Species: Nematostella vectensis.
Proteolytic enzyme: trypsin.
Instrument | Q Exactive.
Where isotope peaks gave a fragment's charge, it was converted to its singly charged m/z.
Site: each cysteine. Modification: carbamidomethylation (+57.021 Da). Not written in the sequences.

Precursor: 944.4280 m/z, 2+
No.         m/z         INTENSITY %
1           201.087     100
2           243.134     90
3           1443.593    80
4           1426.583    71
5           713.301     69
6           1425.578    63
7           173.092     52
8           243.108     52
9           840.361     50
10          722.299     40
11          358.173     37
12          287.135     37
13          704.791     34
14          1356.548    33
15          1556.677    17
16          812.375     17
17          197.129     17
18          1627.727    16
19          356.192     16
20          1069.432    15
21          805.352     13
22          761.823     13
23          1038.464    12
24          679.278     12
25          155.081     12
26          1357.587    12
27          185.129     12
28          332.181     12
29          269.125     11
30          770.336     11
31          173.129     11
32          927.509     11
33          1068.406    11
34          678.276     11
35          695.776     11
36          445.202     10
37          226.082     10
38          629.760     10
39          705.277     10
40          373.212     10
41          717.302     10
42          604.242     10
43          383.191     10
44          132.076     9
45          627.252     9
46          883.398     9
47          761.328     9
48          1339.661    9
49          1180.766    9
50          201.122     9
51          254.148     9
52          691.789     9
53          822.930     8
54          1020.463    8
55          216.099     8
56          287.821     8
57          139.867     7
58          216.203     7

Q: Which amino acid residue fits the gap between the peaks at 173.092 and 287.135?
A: The spacing of 114.043 matches asparagine (N), whose residue mass is 114.043.

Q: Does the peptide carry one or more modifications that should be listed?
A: No, nothing to report.

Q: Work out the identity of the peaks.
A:
  155.08 b2-18
  173.09 b2
  173.13 internal SI-28
  185.13 internal IA
  201.09 internal AE
  201.12 internal SI
  216.10 internal TN
  243.13 y2-18
  269.13 b3-18
  287.14 b3
  332.18 y3
  358.17 b4
  445.20 b5
  604.24 internal PTSCAS
  713.30 b15-18^2+
  722.30 b15^2+
  770.34 b16-17^2+
  805.35 b17-18^2+
  840.36 b9
  1038.46 b11
  1356.55 b14
  1425.58 b15-18
  1426.58 b15-18 M+1
  1443.59 b15
  1556.68 b16
  1627.73 b17

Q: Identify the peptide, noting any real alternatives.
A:
#1 ATNASNSGHPTSCASIAEL (almost certain, 99%)

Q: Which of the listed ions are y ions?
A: y3.